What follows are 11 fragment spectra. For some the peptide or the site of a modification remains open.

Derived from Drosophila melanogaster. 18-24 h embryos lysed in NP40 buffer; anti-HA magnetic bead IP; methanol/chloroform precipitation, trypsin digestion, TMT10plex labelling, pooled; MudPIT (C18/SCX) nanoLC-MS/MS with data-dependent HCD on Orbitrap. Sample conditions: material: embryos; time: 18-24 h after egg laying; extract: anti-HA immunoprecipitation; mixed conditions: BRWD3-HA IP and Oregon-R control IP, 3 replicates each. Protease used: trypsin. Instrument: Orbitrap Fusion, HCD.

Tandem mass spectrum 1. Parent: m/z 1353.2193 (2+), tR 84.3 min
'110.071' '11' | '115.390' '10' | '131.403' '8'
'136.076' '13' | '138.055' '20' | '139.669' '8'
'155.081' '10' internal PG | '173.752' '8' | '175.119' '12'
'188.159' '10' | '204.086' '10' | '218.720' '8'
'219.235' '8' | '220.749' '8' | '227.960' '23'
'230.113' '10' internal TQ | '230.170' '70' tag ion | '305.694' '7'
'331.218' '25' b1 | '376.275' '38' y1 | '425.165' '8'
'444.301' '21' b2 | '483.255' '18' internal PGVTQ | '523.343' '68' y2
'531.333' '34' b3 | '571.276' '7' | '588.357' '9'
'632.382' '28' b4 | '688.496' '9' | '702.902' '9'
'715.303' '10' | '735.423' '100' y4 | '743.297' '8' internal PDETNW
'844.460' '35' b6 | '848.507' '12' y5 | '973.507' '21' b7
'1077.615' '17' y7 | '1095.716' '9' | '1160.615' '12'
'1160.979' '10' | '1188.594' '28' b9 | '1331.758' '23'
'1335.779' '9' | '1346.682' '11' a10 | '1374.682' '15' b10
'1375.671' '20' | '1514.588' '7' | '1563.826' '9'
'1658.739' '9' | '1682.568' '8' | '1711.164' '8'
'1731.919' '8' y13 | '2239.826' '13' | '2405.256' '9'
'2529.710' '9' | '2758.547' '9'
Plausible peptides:
1. [+229.1629]-TLSTPDETNWPGVTQLPDFK[+229.1629] as its M+1 isotope | very high, 99%

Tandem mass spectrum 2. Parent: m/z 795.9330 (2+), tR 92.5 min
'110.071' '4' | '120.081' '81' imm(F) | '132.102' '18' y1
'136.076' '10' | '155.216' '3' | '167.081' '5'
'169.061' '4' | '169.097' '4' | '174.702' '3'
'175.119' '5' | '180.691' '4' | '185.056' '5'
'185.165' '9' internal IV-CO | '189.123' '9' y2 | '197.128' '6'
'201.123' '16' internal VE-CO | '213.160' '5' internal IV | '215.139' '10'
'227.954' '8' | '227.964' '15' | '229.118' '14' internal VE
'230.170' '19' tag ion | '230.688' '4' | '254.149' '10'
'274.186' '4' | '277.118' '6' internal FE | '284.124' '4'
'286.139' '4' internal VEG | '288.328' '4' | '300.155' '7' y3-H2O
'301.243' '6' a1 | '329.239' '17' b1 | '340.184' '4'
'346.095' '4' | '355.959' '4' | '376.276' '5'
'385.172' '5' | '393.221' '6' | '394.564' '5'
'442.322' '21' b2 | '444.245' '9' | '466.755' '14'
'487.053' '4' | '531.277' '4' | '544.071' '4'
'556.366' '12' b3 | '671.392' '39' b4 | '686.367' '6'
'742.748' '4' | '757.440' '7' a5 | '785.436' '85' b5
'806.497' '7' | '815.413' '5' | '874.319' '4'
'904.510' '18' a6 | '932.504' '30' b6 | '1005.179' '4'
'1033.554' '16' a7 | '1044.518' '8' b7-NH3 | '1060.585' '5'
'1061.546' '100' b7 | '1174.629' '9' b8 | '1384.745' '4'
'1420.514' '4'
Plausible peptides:
1. [+229.1629]-VINDNFEIVEGL | very high, 99%

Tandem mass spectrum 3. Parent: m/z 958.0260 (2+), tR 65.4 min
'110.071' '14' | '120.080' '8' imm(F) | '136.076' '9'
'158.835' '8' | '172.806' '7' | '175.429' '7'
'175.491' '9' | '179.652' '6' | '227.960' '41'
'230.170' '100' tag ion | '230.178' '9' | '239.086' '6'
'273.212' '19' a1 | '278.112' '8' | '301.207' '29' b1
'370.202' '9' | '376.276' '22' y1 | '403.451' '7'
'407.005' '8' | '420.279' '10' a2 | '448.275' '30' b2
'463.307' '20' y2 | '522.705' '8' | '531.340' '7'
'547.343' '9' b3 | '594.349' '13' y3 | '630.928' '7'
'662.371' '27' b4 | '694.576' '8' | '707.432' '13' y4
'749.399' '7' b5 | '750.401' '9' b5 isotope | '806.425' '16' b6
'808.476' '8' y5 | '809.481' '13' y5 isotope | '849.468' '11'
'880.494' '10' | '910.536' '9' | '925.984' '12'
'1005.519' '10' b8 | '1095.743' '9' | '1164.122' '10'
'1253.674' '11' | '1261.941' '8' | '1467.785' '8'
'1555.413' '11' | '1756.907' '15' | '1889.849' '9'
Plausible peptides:
1. [+229.1629]-AFVDSGAQTTIMSK[+229.1629] as its M+1 isotope | very high, 99%

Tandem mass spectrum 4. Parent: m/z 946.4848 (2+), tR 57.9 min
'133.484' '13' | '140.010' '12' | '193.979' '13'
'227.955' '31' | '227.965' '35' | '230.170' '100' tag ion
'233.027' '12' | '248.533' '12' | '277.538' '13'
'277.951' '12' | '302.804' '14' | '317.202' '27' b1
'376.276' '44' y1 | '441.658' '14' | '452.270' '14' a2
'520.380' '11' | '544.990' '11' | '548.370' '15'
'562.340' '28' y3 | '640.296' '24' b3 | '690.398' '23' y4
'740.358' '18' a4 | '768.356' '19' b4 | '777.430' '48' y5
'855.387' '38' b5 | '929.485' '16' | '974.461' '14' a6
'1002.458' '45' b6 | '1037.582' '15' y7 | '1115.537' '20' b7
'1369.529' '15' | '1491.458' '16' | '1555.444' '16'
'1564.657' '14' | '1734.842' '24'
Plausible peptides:
1. [+229.1629]-SYC[+57.0215]QSFISQGEK[+229.1629] | very high, 99%

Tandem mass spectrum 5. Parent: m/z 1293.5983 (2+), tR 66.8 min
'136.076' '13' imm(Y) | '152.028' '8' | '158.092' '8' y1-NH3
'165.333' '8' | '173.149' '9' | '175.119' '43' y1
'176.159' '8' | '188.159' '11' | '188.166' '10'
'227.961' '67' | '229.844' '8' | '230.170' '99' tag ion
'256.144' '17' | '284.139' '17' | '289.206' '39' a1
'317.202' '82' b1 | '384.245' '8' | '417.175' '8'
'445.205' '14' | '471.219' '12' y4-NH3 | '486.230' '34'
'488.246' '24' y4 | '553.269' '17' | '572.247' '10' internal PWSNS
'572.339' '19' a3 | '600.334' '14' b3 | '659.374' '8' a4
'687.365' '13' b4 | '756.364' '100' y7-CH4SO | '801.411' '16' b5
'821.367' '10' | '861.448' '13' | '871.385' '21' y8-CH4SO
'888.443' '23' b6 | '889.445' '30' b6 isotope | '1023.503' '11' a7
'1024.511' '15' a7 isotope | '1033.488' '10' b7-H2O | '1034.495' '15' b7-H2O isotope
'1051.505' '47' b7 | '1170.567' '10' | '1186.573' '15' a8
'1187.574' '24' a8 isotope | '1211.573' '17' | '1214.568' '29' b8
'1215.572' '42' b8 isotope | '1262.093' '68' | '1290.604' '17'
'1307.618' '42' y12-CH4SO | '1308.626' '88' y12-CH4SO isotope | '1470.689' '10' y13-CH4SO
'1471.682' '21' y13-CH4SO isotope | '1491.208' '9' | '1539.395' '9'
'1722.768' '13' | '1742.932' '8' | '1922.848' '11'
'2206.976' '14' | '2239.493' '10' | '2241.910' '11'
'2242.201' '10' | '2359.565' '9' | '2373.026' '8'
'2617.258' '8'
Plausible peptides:
1. [+229.1629]-SPWSNSYYPPLEDGQM[+15.9949]PSER as its M+1 isotope | moderate, 65%
2. [+229.1629]-SPWSNSYYP[+15.9949]PLEDGQMPSER as its M+1 isotope | very low, 10%
3. [+229.1629]-SPWSNSYYPP[+15.9949]LEDGQMPSER as its M+1 isotope | very low, 10%

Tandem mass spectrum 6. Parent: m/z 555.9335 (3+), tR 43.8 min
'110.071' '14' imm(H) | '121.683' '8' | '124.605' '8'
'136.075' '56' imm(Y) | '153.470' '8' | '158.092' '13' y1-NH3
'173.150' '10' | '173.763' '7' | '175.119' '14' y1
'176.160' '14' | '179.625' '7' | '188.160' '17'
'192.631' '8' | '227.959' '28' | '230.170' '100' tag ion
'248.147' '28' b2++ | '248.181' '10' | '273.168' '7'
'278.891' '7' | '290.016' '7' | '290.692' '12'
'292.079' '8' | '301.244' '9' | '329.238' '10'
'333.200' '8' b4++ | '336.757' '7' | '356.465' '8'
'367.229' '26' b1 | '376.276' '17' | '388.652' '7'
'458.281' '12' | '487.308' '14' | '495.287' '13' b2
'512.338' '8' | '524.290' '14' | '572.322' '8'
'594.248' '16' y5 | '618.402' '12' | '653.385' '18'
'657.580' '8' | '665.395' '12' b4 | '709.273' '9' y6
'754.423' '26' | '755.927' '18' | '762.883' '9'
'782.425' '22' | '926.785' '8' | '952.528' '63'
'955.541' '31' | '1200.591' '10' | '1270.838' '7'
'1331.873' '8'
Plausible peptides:
1. [+229.1629]-HQLGYQDAMC[+57.0215]GR as its M+1 isotope | very high, 99%

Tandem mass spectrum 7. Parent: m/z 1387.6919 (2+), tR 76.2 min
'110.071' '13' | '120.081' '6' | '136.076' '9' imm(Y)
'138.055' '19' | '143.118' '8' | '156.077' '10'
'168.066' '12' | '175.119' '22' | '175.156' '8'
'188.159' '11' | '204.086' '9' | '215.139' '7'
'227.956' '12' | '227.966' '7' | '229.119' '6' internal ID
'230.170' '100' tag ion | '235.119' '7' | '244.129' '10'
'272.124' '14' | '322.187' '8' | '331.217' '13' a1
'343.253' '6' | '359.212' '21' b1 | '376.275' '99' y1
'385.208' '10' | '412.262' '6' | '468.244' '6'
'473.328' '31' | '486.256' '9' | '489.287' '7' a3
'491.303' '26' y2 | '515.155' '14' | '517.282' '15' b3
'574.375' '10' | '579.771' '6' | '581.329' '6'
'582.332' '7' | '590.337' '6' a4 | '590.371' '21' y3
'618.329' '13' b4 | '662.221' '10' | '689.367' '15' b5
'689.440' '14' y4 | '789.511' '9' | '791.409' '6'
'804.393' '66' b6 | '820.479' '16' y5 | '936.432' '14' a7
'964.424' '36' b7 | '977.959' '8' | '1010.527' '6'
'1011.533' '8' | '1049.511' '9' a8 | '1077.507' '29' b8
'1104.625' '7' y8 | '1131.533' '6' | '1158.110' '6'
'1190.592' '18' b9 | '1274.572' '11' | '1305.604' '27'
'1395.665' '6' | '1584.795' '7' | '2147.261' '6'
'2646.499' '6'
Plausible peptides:
1. [+229.1629]-EGTTADC[+57.0215]IIDYSN[+0.9840]GNIMVVDK[+229.1629] | low, 60%
2. [+229.1629]-EGTTADC[+57.0215]IIDYSNGNIMVVDK[+229.1629] as its M+1 isotope | very low, 30%

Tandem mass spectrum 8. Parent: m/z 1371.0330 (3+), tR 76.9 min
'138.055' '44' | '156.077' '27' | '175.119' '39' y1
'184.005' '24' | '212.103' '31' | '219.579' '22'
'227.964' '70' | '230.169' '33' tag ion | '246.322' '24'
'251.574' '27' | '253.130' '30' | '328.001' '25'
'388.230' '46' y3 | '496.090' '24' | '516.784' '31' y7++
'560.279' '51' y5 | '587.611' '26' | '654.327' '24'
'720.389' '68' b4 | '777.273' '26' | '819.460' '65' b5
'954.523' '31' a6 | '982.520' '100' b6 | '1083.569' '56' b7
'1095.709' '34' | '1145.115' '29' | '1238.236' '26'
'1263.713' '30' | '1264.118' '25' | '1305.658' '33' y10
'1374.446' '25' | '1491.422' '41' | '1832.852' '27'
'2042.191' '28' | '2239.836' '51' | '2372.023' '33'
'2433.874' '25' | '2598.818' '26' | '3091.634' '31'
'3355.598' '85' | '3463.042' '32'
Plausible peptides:
1. [+229.1629]-FSQQVYTPNVDENAGPNTLVTTVVASDK[+229.1629]DGDNVR as its M+2 isotope | moderate, 75%
2. [+229.1629]-FSQQVYTPNVDEN[+0.9840]AGPNTLVTTVVASDK[+229.1629]DGDNVR as its M+1 isotope | very low, 5%
3. [+229.1629]-FSQQVYTPNVDENAGPN[+0.9840]TLVTTVVASDK[+229.1629]DGDNVR as its M+1 isotope | very low, 5%
4. something unlisted | very low, 15%

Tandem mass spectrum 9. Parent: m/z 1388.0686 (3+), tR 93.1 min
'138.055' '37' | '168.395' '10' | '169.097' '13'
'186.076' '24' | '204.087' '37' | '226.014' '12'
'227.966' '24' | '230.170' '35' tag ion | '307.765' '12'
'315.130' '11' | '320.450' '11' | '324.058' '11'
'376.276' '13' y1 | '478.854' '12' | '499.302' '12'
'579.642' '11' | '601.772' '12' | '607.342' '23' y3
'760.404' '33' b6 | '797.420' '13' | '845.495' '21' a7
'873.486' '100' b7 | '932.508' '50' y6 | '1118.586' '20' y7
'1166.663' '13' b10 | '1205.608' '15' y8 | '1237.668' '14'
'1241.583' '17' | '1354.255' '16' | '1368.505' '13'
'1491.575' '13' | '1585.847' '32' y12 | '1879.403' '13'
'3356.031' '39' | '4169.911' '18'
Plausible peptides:
1. [+229.1629]-DSGLTGLPPVAEADGVAPAGTQTQIPGLLSWPEVC[+57.0215]AK[+229.1629] as its M+1 isotope | high, 85%
2. something unlisted | very low, 15%

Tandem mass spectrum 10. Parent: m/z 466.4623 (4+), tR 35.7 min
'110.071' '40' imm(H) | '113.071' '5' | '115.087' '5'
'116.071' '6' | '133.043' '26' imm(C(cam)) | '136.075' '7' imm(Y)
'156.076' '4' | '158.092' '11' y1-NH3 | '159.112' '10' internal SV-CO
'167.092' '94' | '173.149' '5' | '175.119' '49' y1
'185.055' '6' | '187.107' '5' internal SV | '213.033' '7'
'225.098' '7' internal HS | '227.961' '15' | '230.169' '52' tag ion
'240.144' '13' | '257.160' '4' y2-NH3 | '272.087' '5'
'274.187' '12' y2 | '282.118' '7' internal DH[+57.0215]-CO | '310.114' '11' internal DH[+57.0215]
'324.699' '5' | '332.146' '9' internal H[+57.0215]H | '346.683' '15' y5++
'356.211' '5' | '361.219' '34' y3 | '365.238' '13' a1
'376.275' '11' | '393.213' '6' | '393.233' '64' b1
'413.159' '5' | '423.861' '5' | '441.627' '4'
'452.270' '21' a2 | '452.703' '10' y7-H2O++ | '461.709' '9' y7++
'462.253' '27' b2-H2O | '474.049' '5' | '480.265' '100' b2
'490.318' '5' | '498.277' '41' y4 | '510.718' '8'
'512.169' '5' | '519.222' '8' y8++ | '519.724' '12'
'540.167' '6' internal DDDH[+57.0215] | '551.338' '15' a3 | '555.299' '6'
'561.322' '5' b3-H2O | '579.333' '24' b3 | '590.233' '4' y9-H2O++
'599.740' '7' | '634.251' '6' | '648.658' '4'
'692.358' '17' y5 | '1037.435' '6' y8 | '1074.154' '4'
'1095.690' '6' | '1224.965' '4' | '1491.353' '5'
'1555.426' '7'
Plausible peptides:
1. [+229.1629]-YSVSC[+57.0215]DDDH[+57.0215]HSVR | moderate, 65%
2. [+229.1629]-YSVSC[+57.0215]DDDHH[+57.0215]SVR | very low, 10%
3. something unlisted | very low, 25%

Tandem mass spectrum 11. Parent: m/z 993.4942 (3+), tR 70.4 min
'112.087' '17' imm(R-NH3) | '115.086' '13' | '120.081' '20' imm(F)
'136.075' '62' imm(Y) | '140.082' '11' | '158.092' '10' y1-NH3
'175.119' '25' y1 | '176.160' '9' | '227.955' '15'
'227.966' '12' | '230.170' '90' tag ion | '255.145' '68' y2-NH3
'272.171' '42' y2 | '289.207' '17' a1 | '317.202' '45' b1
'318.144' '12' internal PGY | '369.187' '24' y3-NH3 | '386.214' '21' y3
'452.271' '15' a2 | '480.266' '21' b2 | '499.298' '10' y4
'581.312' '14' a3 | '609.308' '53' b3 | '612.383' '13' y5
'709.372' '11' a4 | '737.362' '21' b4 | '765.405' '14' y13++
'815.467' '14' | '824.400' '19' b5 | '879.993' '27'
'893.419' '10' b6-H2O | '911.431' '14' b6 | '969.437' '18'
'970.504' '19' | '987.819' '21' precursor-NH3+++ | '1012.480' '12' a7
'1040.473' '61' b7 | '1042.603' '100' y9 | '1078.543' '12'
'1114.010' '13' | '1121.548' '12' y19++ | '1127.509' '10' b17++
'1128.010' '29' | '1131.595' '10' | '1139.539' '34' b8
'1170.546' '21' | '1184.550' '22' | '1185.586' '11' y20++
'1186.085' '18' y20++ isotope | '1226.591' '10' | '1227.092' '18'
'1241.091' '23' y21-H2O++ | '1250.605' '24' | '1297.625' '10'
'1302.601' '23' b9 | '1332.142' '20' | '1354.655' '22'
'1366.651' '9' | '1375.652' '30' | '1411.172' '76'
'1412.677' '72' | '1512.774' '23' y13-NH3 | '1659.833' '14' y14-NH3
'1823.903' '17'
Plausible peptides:
1. [+229.1629]-SYEQSSEVYFGC[+57.0215]NRPGYILINPR | very high, 99%